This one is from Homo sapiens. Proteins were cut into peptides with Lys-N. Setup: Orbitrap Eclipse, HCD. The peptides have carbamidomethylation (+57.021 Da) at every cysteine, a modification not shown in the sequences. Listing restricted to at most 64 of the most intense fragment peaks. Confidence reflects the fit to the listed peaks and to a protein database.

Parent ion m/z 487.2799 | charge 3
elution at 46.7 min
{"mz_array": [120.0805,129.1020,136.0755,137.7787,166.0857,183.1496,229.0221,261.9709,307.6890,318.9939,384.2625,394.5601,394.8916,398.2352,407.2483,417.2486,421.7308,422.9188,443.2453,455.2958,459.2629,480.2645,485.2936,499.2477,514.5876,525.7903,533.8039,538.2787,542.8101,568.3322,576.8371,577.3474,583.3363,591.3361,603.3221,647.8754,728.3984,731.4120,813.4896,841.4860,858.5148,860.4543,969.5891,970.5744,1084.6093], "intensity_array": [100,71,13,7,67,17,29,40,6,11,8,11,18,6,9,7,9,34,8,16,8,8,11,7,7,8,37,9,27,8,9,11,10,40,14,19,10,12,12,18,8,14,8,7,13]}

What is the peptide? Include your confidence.
#1 KRTVENIKDPLF | 99%

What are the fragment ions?
- 120.0805: immonium F
- 166.0857: y1
- 307.6890: b5^2+
- 485.2936: b8^2+
- 533.8039: b9-H2O^2+
- 542.8101: b9^2+
- 591.3361: b10^2+
- 647.8754: b11^2+
- 728.3984: b6
- 813.4896: a7
- 841.4860: b7
- 969.5891: b8
- 1084.6093: b9

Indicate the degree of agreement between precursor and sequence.
theoretical_mz=487.2804; error=-1.1 ppm.

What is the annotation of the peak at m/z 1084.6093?
Assignment for m/z 1084.6093: b9, i.e. the first 9 residues (KRTVENIKD), charge 1+.